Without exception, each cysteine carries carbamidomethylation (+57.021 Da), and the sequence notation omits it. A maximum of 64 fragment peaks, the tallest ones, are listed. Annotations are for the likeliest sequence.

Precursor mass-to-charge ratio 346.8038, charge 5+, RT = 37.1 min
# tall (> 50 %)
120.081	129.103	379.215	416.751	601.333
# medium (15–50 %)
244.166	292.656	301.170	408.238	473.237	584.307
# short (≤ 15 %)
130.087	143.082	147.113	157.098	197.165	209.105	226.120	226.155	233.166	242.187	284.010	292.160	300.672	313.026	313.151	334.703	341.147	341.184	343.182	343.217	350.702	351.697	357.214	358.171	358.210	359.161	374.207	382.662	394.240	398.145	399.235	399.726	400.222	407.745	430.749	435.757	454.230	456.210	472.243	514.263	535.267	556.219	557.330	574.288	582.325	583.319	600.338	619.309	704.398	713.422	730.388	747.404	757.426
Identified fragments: 120.081 imm. F, 129.103 y1-H2O, 130.087 y1-NH3, 147.113 y1, 157.098 int(GV), 226.155 y2-H2O, 242.187 b2, 244.166 y2, 292.160 b5-NH3 2+, 292.656 y5-NH3 2+, 300.672 b5 2+, 301.170 y5 2+, 341.184 y3-NH3, 350.702 y6 2+, 357.214 b6 2+, 358.171 int(KDN), 358.210 y3, 379.215 y7 2+, 400.222 int(GVKD), 430.749 b7 2+, 435.757 y8 2+, 456.210 y4-NH3, 472.243 int(LKDD), 473.237 y4, 582.325 b5-H2O, 584.307 y5-NH3, 600.338 b5, 601.333 y5, 713.422 b6, 757.426 y7
Candidates, best first: {"KLKDDLFLGVKDNPK": "very high"}
Chemical formula: C79H132N20O23 | Theoretical neutral mass: 1728.9774 Da | Precursor error: +3.0 ppm | Species: Homo sapiens | Measured neutral mass: 1728.983 Da | Order not shown by the fragments: K1-L2, K3-D5

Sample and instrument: Taxonomy: Homo sapiens. Enzyme: trypsin. Which fragmentation method? HCD.